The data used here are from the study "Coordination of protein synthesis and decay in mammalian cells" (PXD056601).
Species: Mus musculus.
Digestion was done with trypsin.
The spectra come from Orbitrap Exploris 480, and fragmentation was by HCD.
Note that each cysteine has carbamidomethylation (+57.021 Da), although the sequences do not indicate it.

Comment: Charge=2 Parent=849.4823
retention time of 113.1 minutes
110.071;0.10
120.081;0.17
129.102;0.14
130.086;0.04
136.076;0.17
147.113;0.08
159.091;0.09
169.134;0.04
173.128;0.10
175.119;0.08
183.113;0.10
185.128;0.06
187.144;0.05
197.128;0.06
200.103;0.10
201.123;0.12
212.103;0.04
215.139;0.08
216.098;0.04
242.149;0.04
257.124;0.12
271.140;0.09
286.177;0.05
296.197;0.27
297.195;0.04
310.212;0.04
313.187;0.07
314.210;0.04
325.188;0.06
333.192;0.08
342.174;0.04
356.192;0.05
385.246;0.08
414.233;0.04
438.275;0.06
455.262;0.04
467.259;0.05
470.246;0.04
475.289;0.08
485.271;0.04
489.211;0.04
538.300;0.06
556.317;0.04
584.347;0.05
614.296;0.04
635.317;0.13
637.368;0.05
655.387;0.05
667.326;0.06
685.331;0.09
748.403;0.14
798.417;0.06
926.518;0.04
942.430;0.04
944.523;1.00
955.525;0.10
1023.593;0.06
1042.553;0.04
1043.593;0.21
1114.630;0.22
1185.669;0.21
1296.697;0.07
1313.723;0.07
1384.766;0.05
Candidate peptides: {"VTLAQAAVPVLCGSALK": "99%"}
Mods: only the fixed ones | Calculated mass: 1696.9546 Da | Matched intensity: 70% | Observed mass: 1696.950 Da
Labelled peaks: 129.10 (y1-H2O); 130.09 (y1-NH3); 147.11 (y1); 169.13 (int. VP-CO); 173.13 (a2); 183.11 (b2-H2O); 185.13 (int. LA); 187.14 (int. TL-CO); 197.13 (int. VP); 200.10 (int. AQ); 201.12 (b2); 215.14 (int. TL); 216.10 (int. GSA); 242.15 (int. AAV); 271.14 (int. AQA); 286.18 (int. TLA); 296.20 (b3-H2O); 310.21 (int. PVL); 313.19 (int. LAQ); 314.21 (b3); 385.25 (b4); 414.23 (int. TLAQ); 470.25 (int. PVLC); 475.29 (y5); 584.35 (b6); 614.30 (int. PVLCGS); 635.32 (y6); 637.37 (b7-H2O); 655.39 (b7); 748.40 (y7); 926.52 (y9-H2O); 944.52 (y9); 1043.59 (y10); 1114.63 (y11); 1185.67 (y12); 1296.70 (y13-NH3); 1313.72 (y13); 1384.77 (y14)
Apparently also in the isolation window: AGQVVTIWASGAGATHSPPTDLVWK (3+), giving 257.12 (b3); 333.19 (y2); 356.19 (b4); 455.26 (b5); 955.53 (y8); 1042.55 (y9)